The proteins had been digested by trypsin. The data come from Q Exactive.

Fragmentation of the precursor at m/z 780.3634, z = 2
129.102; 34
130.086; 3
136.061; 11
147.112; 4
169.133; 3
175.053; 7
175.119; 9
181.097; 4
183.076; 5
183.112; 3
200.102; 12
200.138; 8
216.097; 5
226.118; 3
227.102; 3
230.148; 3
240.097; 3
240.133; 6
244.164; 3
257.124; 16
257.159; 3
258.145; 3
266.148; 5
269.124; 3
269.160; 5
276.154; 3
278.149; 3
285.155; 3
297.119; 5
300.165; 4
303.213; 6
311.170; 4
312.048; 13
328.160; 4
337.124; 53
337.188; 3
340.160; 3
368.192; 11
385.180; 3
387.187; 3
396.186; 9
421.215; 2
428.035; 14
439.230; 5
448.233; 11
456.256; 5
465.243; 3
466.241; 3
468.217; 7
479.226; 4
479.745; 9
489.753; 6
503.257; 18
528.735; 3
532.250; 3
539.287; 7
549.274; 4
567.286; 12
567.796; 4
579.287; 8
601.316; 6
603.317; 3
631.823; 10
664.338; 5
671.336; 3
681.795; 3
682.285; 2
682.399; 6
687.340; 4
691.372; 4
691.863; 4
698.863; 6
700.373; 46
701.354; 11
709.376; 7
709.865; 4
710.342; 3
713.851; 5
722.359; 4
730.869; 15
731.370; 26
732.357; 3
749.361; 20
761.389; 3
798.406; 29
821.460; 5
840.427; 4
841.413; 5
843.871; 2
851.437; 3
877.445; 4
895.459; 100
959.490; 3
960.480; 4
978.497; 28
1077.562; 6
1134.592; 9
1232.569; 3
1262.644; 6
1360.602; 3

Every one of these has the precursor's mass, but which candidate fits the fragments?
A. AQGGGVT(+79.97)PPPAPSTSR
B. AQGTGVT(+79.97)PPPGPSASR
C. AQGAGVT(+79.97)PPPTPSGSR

C, AQGAGVT(+79.97)PPPTPSGSR.

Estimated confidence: 99%
Interpreted peaks:
ion	m/z
y1	175.119
b2-NH3	183.076
b2	200.102
b3-NH3	240.097
b3	257.124
int GAGV	285.155
a4	300.165
b4	328.160
b5	385.180
y9-H2O++	439.230
y9++	448.233
b6-H2O	466.241
y10-H3PO4++	489.753
y5	503.257
y11-H3PO4++	539.287
b7-H3PO4	567.286
y12-H3PO4++	567.796
y13-H3PO4++	603.317
y14-H3PO4++	631.823
b8-H3PO4	664.338
y7	701.354
prec-H3PO4++	731.370
b9-H3PO4	761.389
y8	798.406
y9-H2O	877.445
y9	895.459
b11-H3PO4	959.490
y10-H3PO4	978.497
y11-H3PO4	1077.562
y12-H3PO4	1134.592
y12	1232.569
y14-H3PO4	1262.644